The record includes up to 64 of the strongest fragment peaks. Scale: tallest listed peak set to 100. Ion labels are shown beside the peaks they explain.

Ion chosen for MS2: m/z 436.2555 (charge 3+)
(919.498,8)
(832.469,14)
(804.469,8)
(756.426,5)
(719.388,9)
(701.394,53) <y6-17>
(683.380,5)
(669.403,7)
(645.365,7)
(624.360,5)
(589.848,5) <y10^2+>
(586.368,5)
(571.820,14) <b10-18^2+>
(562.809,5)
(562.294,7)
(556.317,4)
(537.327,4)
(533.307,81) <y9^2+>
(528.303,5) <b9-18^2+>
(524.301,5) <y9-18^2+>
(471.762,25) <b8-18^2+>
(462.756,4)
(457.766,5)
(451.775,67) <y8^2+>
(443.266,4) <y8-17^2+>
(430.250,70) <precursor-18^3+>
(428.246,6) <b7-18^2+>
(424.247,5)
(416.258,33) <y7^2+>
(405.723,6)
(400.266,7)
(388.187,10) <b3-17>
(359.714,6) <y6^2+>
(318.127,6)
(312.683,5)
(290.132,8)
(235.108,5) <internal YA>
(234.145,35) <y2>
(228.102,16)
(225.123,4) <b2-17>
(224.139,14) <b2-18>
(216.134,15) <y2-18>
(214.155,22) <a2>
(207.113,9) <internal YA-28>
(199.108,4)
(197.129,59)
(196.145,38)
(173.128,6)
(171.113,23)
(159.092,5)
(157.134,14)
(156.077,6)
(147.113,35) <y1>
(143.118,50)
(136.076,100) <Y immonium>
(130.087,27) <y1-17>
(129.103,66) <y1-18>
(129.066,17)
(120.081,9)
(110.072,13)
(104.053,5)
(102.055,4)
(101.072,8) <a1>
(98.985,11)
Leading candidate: QIYAIRQSISK 99%
Chemical formula: C58H99N17O17
Calculated mass: 1305.7405 Da
Share of listed intensity explained: 63%
Bond coverage: 7 of 10
Measured neutral mass: 1305.745 Da
Order not shown by the fragments: R6-I9

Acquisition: The sample under study is from Homo sapiens. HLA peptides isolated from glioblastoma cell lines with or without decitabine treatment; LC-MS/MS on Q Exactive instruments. Conditions of this sample: material: glioblastoma cell line cells. Acquired with HCD fragmentation.